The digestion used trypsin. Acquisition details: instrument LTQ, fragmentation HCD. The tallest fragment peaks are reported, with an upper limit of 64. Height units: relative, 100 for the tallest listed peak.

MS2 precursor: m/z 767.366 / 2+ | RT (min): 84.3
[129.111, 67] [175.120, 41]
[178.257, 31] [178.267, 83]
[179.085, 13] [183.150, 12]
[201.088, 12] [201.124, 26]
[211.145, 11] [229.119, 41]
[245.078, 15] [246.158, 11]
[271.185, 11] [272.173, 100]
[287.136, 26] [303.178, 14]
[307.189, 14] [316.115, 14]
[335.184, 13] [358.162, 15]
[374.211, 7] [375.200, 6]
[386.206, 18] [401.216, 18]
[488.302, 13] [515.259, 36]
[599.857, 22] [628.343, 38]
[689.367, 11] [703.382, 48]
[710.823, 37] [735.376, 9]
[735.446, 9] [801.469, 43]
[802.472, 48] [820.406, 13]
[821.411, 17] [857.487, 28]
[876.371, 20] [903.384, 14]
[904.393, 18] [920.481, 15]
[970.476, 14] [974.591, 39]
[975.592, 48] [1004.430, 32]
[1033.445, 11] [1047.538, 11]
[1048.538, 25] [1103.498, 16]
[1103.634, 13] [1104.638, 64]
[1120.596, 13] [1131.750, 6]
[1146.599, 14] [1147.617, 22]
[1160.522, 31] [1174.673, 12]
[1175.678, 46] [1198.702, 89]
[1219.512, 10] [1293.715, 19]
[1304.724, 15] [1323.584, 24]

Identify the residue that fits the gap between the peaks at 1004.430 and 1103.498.
Delta = 99.068; match: valine (V) (residue mass 99.068).

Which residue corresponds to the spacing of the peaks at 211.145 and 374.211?
Observed difference: 163.066. Matching residue: tyrosine (Y). Residue mass: 163.063.

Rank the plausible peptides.
1. LPYGVQADEADAER | 99%

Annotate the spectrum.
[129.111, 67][unknown] [175.120, 41][y1]
[178.257, 31][unknown] [178.267, 83][unknown]
[179.085, 13][unknown] [183.150, 12][a2]
[201.088, 12][unknown] [201.124, 26][unknown]
[211.145, 11][b2] [229.119, 41][unknown]
[245.078, 15][unknown] [246.158, 11][unknown]
[271.185, 11][unknown] [272.173, 100][unknown]
[287.136, 26][y2-17] [303.178, 14][unknown]
[307.189, 14][unknown] [316.115, 14][unknown]
[335.184, 13][unknown] [358.162, 15][unknown]
[374.211, 7][b3] [375.200, 6][y3]
[386.206, 18][unknown] [401.216, 18][unknown]
[488.302, 13][unknown] [515.259, 36][unknown]
[599.857, 22][unknown] [628.343, 38][unknown]
[689.367, 11][unknown] [703.382, 48][unknown]
[710.823, 37][y13(2+)] [735.376, 9][unknown]
[735.446, 9][unknown] [801.469, 43][unknown]
[802.472, 48][unknown] [820.406, 13][unknown]
[821.411, 17][unknown] [857.487, 28][unknown]
[876.371, 20][y8] [903.384, 14][unknown]
[904.393, 18][unknown] [920.481, 15][unknown]
[970.476, 14][unknown] [974.591, 39][unknown]
[975.592, 48][unknown] [1004.430, 32][y9]
[1033.445, 11][unknown] [1047.538, 11][unknown]
[1048.538, 25][unknown] [1103.498, 16][y10]
[1103.634, 13][unknown] [1104.638, 64][unknown]
[1120.596, 13][unknown] [1131.750, 6][unknown]
[1146.599, 14][unknown] [1147.617, 22][unknown]
[1160.522, 31][y11] [1174.673, 12][unknown]
[1175.678, 46][unknown] [1198.702, 89][unknown]
[1219.512, 10][unknown] [1293.715, 19][unknown]
[1304.724, 15][unknown] [1323.584, 24][y12]